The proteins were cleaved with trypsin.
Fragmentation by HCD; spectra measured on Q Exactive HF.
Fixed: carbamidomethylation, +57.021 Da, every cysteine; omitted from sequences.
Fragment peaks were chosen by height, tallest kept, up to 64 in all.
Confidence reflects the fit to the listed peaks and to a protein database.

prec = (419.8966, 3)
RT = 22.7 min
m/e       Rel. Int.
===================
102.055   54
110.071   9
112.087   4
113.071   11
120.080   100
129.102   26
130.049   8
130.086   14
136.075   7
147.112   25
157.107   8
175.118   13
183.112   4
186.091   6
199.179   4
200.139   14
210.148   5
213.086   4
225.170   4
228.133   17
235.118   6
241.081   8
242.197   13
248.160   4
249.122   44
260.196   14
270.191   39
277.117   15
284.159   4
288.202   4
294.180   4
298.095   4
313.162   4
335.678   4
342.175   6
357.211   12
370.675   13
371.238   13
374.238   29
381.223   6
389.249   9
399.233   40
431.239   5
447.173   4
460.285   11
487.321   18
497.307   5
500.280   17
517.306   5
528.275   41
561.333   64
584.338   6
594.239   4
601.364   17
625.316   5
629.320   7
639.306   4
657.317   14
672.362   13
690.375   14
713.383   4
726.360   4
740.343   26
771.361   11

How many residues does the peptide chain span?
The peptide has 10 residues.

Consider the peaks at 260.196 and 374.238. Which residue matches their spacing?
It works out to 114.042, which fits asparagine (N) (residue mass 114.043).

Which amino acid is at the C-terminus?
Lysine (K)

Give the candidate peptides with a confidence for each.
  RLEEENINLK 99%

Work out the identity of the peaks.
- 102.055: imm. E
- 112.087: imm. R-NH3
- 129.102: y1-H2O
- 130.086: y1-NH3
- 147.112: y1
- 242.197: a2
- 260.196: y2
- 270.191: b2
- 342.175: internal-NIN
- 357.211: y3-NH3
- 371.238: a3
- 374.238: y3
- 381.223: b3-H2O
- 399.233: b3
- 487.321: y4
- 500.280: a4
- 528.275: b4
- 584.338: y5-NH3
- 601.364: y5
- 629.320: a5
- 639.306: b5-H2O
- 657.317: b5
- 713.383: y6-NH3
- 771.361: b6

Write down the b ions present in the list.
b2, b3, b4, b5 and b6.

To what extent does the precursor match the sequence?
The calculated value is m/z 419.8981, and the resulting error is -3.6 ppm.